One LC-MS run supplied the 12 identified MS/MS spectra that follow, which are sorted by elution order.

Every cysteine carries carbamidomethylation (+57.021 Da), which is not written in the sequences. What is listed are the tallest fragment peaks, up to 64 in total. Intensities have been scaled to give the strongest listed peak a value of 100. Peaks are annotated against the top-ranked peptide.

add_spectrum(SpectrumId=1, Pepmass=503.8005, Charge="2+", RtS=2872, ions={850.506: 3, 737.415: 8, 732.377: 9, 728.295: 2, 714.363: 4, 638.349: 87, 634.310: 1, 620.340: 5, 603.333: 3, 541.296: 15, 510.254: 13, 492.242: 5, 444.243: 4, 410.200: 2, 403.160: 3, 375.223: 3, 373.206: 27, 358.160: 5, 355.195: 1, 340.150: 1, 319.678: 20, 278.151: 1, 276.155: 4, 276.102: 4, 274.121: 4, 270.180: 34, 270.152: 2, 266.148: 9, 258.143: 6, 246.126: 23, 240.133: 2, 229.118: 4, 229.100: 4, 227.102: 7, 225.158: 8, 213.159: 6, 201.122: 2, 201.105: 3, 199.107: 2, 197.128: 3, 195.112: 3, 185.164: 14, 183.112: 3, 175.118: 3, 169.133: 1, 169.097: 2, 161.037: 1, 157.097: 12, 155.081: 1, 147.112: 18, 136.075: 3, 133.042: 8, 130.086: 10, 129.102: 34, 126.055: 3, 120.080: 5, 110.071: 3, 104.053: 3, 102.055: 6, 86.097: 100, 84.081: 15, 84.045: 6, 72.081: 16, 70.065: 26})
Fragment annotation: y1 at 147.11, y2 at 276.16, y3 at 373.21, y4 at 444.24, y5 at 541.30, y6 at 638.35, y6^2+ at 319.68, y7 at 737.42, y8 at 850.51, b2 at 157.10, b3 at 270.18, y1-NH3 at 130.09, y2-H2O at 258.14, y3-H2O at 355.20, y6-H2O at 620.34, a2 at 129.10, int PA at 169.10, int VP-CO at 169.13, int VI-CO at 185.16, int PP at 195.11, int VP at 197.13, int PE-CO at 199.11, int VI at 213.16, int PE at 227.10, int PPA at 266.15, int PPAPE at 492.24, imm(P) at 70.07, imm(V) at 72.08, imm(E-H2O) at 84.05, imm(K-NH3) at 84.08, imm(L/I) at 86.10, imm(E) at 102.06
Proposed peptides:
  GVIVPPAPEK - secure
Intensity explained: 79%; Backbone bonds with an ion: 8 of 9; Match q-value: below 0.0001

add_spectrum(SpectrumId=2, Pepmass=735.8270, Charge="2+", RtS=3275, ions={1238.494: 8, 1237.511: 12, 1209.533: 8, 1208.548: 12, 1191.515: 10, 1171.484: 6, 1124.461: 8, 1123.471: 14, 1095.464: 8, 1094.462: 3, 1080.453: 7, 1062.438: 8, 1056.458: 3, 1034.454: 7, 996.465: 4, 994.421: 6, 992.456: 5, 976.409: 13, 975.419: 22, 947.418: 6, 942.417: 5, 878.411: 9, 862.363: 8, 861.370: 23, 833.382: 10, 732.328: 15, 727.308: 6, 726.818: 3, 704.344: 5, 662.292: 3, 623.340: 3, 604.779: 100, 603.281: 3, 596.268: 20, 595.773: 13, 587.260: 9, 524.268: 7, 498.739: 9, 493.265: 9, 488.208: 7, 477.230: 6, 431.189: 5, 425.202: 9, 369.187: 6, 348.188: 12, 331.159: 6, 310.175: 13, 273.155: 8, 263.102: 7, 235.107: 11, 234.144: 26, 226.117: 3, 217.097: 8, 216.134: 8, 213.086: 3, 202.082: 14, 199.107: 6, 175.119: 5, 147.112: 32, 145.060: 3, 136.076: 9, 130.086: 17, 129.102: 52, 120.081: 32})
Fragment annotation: y1 at 147.11, y2 at 234.14, y3 at 348.19, y4 at 477.23, y8 at 996.47, y8^2+ at 498.74, y10 at 1208.55, y10^2+ at 604.78, y11^2+ at 662.29, b2 at 263.10, b8 at 994.42, b9 at 1123.47, b10 at 1237.51, y1-H2O at 129.10, y1-NH3 at 130.09, y2-H2O at 216.13, y3-NH3 at 331.16, y9-NH3 at 1094.46, y10-NH3 at 1191.52, y10-H2O^2+ at 595.77, y10-NH3^2+ at 596.27, b8-H2O at 976.41, a2 at 235.11, a9 at 1095.46, prec-H2O^2+ at 726.82, prec-NH3^2+ at 727.31, int DP at 213.09, int PDR at 369.19, int PDRFSE at 732.33, imm(F) at 120.08
Proposed peptides:
  FDPDRFSEENSK - secure
Intensity explained: 64%; Backbone bonds with an ion: 7 of 11; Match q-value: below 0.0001; From protein: CYP20A (MEDL_27626, A0A8S3RXN7)
Likely co-fragmented peptide: SGGVDNGM[Oxidation]DVVDYK/2 at m/z 736.32, with b2 at 145.06, b3 at 202.08, y2 at 310.18, y3 at 425.20, y4 at 524.27, y5 at 623.34, y8 at 942.42, y9 at 1056.46, y10 at 1171.48

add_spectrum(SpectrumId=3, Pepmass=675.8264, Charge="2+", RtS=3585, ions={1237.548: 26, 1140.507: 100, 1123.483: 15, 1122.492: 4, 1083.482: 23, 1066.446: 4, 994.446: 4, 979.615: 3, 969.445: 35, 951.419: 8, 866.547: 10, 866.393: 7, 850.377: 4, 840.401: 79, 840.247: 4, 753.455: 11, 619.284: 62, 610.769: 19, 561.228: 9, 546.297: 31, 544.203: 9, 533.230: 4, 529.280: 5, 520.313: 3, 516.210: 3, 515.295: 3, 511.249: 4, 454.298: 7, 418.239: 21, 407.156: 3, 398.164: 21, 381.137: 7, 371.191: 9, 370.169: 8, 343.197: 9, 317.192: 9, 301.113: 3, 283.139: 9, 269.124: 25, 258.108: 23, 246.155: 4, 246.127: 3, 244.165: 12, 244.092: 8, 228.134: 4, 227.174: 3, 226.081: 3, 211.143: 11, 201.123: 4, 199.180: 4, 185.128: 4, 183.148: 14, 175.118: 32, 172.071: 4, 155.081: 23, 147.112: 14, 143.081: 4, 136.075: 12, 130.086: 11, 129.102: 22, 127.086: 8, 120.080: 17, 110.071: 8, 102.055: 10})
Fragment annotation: y1 at 175.12, y2 at 246.16, y3 at 317.19, y4 at 418.24, y5 at 546.30, y7 at 840.40, y8 at 969.45, y9 at 1083.48, y10 at 1140.51, y11 at 1237.55, y11^2+ at 619.28, b2 at 211.14, b5 at 511.25, y10-H2O at 1122.49, y10-NH3 at 1123.48, y11-NH3^2+ at 610.77, a2 at 183.15, int PG-CO at 127.09, int AA at 143.08, int PG at 155.08, int GN at 172.07, int NE-H2O at 226.08, int NE at 244.09, int PGN at 269.12, int GNE at 301.11, int PGNE at 398.16, int NEY at 407.16, int PGNEY at 561.23, imm(E) at 102.06, imm(Y) at 136.08
Proposed peptides:
  LPGNEYMQTAAR - secure
Intensity explained: 71%; Backbone bonds with an ion: 10 of 11; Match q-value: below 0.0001; From protein: V-type proton ATPase subunit H (MEDL_20398, A0A8S3RBV9)

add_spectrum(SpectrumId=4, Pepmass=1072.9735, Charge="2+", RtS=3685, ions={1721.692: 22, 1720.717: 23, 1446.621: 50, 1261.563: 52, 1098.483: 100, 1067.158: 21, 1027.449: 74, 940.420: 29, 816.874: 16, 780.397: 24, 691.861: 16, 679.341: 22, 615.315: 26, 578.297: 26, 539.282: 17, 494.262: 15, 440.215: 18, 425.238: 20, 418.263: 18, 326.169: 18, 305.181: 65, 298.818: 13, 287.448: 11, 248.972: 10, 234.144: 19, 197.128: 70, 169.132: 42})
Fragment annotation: y2 at 234.14, y3 at 305.18, y4 at 418.26, y5 at 578.30, y6 at 679.34, y7 at 780.40, y8 at 940.42, y9 at 1027.45, y10 at 1098.48, y11 at 1261.56, y13 at 1446.62, y15 at 1720.72, b2 at 197.13, b4 at 425.24, b5 at 539.28, a2 at 169.13, int PVE at 326.17, int PVEN at 440.22
Proposed peptides:
  VPVENCGQYASCTTCLASK - secure
Intensity explained: 82%; Backbone bonds with an ion: 14 of 18; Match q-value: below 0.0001

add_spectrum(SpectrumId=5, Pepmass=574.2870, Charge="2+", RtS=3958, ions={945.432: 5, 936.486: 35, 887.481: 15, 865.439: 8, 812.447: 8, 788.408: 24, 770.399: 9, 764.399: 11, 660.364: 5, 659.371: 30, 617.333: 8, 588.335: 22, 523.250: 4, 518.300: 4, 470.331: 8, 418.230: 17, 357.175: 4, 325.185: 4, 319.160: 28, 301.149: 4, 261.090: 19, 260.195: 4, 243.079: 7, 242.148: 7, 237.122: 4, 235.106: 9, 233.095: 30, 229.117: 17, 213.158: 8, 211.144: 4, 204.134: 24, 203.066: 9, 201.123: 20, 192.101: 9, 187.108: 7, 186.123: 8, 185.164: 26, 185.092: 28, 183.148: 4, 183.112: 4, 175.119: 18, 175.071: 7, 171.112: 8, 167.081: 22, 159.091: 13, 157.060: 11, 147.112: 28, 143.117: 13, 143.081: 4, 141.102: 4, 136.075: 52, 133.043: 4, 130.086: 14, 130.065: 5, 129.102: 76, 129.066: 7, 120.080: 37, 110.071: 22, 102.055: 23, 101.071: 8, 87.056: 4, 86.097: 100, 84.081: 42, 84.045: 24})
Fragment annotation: y1 at 147.11, y2 at 204.13, y3 at 319.16, y4 at 418.23, y6 at 588.34, y7 at 659.37, y8 at 788.41, y9 at 887.48, b2 at 261.09, y1-H2O at 129.10, y1-NH3 at 130.09, y2-H2O at 186.12, y2-NH3 at 187.11, y3-H2O at 301.15, y8-H2O at 770.40, b2-H2O at 243.08, a1 at 102.06, a2 at 233.10, int AGL at 242.15, int VEAG at 357.18, imm(E-H2O) at 84.05, imm(K-NH3) at 84.08, imm(L/I) at 86.10
Proposed peptides:
  EMVEAGLVDGK - secure
Intensity explained: 54%; Backbone bonds with an ion: 8 of 10; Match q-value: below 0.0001; From protein: non-specific serine/threonine protein kinase (MEDL_63647, A0A8S3V6C4)

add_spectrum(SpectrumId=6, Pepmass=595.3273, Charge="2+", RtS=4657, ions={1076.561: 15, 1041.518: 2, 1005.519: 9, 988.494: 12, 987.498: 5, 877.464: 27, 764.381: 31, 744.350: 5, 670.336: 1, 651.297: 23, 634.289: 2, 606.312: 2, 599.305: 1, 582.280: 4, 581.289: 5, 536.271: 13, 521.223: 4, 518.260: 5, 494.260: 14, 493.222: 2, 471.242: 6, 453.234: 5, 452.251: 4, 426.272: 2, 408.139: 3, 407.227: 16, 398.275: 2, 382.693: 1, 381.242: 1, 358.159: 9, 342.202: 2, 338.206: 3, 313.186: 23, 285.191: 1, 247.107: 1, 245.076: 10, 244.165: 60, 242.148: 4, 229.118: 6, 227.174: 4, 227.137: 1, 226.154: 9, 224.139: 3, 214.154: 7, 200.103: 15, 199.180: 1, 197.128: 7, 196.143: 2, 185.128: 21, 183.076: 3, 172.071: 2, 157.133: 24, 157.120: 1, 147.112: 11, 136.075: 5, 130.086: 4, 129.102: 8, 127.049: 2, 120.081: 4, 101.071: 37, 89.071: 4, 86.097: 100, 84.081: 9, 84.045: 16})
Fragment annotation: y1 at 147.11, y2 at 244.17, y3 at 407.23, y4 at 536.27, y5 at 651.30, y6 at 764.38, y6^2+ at 382.69, y7 at 877.46, y8 at 1005.52, y9 at 1076.56, b2 at 185.13, b3 at 313.19, b4 at 426.27, y1-H2O at 129.10, y1-NH3 at 130.09, y2-H2O at 226.15, y2-NH3 at 227.14, y4-H2O at 518.26, y8-NH3 at 988.49, y8-H2O^2+ at 494.26, a2 at 157.13, a3 at 285.19, a4 at 398.28, int LL-CO at 199.18, int AQ at 200.10, int QL-CO at 214.15, int LL at 227.17, int LD at 229.12, int QL at 242.15, int DE at 245.08, int LLD at 342.20, int LDE at 358.16, int DEY at 408.14, int LLDE at 471.24, int LDEY at 521.22, imm(E-H2O) at 84.05, imm(K-NH3) at 84.08, imm(L/I) at 86.10, imm(Q) at 101.07, imm(Y) at 136.08
Proposed peptides:
  IAQLLDEYPK - secure
Intensity explained: 89%; Backbone bonds with an ion: 9 of 9; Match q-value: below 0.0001

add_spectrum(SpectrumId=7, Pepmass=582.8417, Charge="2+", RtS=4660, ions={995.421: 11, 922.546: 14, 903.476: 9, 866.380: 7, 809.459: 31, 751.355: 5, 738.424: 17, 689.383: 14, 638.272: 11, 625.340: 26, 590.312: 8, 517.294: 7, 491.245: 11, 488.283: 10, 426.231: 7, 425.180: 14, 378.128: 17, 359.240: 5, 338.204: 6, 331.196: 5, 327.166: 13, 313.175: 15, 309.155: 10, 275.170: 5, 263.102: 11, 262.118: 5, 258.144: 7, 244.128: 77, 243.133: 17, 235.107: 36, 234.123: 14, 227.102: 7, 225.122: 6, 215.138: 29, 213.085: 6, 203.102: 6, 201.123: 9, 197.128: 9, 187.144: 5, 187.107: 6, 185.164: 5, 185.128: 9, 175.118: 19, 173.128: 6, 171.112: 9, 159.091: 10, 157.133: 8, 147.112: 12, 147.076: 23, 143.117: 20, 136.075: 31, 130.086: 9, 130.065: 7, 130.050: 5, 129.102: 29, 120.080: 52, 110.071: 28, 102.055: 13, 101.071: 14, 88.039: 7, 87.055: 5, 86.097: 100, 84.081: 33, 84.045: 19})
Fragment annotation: y1 at 147.11, y6 at 738.42, y7 at 809.46, y8 at 922.55, b2 at 243.13, y1-H2O at 129.10, y1-NH3 at 130.09, b2-H2O at 225.12, b3-H2O at 338.20, a1 at 102.06, a2 at 215.14, imm(E-H2O) at 84.05, imm(K-NH3) at 84.08, imm(L/I) at 86.10, imm(F) at 120.08
Proposed peptides:
  ELLAVVM[Oxidation]FVK - probable
Intensity explained: 39%; Backbone bonds with an ion: 4 of 9; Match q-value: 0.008
Likely co-fragmented peptide: DFDVVVSEQK/2 at m/z 583.29, with b2 at 263.10, y2 at 275.17, b3 at 378.13, y4 at 491.25, y5 at 590.31, y6 at 689.38, y8 at 903.48

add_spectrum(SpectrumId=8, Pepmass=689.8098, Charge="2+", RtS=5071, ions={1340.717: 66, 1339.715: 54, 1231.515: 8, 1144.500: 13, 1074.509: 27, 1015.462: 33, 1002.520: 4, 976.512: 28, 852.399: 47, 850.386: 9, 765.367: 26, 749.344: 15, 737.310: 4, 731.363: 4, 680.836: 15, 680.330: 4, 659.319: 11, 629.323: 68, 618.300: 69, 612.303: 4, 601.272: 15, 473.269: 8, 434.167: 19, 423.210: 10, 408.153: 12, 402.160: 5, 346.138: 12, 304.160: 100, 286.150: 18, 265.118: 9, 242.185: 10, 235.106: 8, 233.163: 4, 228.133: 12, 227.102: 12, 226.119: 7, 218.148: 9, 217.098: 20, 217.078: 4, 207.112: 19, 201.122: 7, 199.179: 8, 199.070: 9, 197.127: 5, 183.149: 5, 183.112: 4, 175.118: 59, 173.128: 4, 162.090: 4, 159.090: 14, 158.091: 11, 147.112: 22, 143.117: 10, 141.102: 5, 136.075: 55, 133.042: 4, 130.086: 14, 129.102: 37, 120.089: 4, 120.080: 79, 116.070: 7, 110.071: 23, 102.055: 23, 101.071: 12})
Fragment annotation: y1 at 175.12, y5 at 618.30, y6 at 765.37, y7 at 852.40, y8 at 1015.46, y9 at 1144.50, b2 at 235.11, y1-NH3 at 158.09, y2-NH3 at 286.15, y5-NH3 at 601.27, b2-H2O at 217.10, b3-H2O at 346.14, a2 at 207.11, imm(Q) at 101.07, imm(E) at 102.06, imm(F) at 120.08, imm(Y) at 136.08
Proposed peptides:
  FSEYSFPSMQR - secure
Intensity explained: 42%; Backbone bonds with an ion: 6 of 10; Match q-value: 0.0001; From protein: PIK3R1_2_3 (MEDL_24458, A0A8S3S046)

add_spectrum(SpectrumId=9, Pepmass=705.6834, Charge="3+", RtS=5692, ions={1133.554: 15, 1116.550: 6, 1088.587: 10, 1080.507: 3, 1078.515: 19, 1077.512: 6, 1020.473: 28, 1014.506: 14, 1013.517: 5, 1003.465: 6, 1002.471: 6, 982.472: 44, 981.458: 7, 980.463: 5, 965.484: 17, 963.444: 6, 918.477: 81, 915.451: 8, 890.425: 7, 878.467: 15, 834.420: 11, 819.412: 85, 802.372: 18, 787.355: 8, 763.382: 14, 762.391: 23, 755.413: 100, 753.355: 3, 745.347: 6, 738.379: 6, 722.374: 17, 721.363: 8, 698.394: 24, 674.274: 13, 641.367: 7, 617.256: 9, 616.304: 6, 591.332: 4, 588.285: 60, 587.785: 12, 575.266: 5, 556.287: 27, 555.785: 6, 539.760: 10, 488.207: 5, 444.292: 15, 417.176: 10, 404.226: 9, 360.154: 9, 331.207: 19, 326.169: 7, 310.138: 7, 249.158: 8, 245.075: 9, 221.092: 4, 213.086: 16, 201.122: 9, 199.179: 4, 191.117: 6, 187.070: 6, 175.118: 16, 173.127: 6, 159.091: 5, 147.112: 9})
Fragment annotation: y1 at 175.12, y3 at 331.21, y4 at 444.29, y5 at 591.33, y7 at 762.39, y8 at 819.41, y9 at 982.47, b7 at 763.38, b8 at 834.42, b9 at 963.44, b10 at 1020.47, b11 at 1133.55, y6-CH4SO at 641.37, y7-CH4SO at 698.39, y8-CH4SO at 755.41, y9-CH4SO at 918.48, y11-CH4SO at 1088.59, b10-H2O at 1002.47, a2 at 191.12, int PDF at 360.15, int PDFG at 417.18, int PDFGAE at 617.26
Proposed peptides:
  AFKPDFGAEGLYGGNM[Oxidation]LGVR - secure
Intensity explained: 56%; Backbone bonds with an ion: 11 of 19; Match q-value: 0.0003

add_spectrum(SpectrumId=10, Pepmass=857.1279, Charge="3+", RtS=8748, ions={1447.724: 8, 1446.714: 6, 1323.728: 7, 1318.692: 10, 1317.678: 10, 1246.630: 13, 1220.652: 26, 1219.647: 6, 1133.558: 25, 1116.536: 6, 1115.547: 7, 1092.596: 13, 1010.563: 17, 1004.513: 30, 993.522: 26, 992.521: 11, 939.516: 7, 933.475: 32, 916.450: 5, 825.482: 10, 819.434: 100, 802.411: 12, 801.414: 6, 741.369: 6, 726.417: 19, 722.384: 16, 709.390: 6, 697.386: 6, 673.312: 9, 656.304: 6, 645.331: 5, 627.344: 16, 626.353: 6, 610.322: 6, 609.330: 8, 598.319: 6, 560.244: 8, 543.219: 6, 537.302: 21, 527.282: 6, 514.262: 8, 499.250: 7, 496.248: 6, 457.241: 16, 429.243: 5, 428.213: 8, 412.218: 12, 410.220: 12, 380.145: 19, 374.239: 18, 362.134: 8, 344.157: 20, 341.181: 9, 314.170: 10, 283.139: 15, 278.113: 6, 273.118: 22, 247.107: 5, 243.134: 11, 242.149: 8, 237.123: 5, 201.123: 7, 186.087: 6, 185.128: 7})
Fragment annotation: y3 at 374.24, y4 at 537.30, y6 at 722.38, y7 at 819.43, y7^2+ at 410.22, y8 at 933.48, y9 at 1004.51, y10 at 1133.56, y11 at 1246.63, y12 at 1317.68, y13 at 1446.71, b3 at 273.12, b4 at 344.16, b5 at 457.24, b6 at 514.26, b7 at 627.34, b8 at 726.42, b9 at 825.48, b11 at 939.52, b12 at 1010.56, b15 at 1323.73, y7-NH3 at 802.41, y8-NH3 at 916.45, y10-H2O at 1115.55, y10-NH3 at 1116.54, b6-H2O at 496.25, b7-H2O at 609.33, b7-NH3 at 610.32, b8-NH3 at 709.39, a5 at 429.24, int AL at 185.13, int GQ at 186.09, int ALG at 242.15, int LE at 243.13, int YN at 278.11, int ANP at 283.14, int ALE at 314.17, int LEAN at 428.21, int PGQYN at 560.24, y12 13C at 1318.69, y13 13C at 1447.72
Proposed peptides:
  SGQALGLVVGGALEALEANPGQYNLK - secure
Intensity explained: 73%; Backbone bonds with an ion: 19 of 25; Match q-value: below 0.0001; From protein: Acyltransferase (MEDL_33992, A0A8S3SR36)

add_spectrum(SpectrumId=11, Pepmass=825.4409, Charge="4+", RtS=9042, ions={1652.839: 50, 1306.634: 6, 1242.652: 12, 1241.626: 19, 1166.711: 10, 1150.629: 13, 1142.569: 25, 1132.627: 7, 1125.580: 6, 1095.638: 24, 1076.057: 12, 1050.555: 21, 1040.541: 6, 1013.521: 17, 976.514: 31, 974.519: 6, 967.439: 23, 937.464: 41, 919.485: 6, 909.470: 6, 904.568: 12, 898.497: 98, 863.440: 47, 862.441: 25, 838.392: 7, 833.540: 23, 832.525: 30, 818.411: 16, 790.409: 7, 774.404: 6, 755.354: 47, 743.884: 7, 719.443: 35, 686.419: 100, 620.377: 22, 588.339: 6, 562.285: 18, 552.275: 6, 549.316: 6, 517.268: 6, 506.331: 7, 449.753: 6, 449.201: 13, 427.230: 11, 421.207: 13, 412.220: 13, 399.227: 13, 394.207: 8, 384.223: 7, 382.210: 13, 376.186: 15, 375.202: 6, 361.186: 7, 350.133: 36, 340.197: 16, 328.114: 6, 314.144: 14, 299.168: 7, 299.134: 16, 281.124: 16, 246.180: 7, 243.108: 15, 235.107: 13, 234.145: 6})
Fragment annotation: y2 at 234.15, y6 at 686.42, y8 at 898.50, y8^2+ at 449.75, y9 at 1013.52, y10 at 1142.57, y11 at 1241.63, y16 at 1652.84, y17^2+ at 862.44, b2 at 235.11, b3 at 350.13, b4 at 449.20, b5 at 562.29, b8 at 937.46, b9 at 1050.56, y16-NH3^2+ at 818.41, a4 at 421.21, a8 at 909.47, int GGQ at 243.11, int PGGS at 299.13, int GQL at 299.17, int AGGQ at 314.14, int DPD at 328.11, int PNK at 340.20, int LFD at 376.19, int PGGSI at 412.22, int PDPNK at 552.28
Proposed peptides:
  YADVLFDILVAGGQLAPGGSIVEDPDPNKLSK - probable
Intensity explained: 55%; Backbone bonds with an ion: 14 of 31; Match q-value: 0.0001; From protein: 5MP1/2-like HEAT domain-containing protein (MEDL_25034, A0A8S3RS40)

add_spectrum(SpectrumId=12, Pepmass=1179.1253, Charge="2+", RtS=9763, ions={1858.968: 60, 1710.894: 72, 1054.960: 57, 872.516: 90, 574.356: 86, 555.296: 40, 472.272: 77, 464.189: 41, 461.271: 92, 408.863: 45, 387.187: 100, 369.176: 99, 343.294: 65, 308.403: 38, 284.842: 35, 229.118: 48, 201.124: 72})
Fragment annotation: y4 at 461.27, y5 at 574.36, y8 at 872.52, y15 at 1710.89, b2 at 229.12, b4 at 387.19, b4-H2O at 369.18, a2 at 201.12
Proposed peptides:
  DITGLFSFFDTLQNALLTNVK - probable
Intensity explained: 59%; Backbone bonds with an ion: 6 of 20; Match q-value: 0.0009

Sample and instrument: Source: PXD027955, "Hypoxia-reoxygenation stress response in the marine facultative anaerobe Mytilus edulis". In terms of species, the sample is from Mytilus edulis. Digestion: trypsin. Recorded on Q Exactive.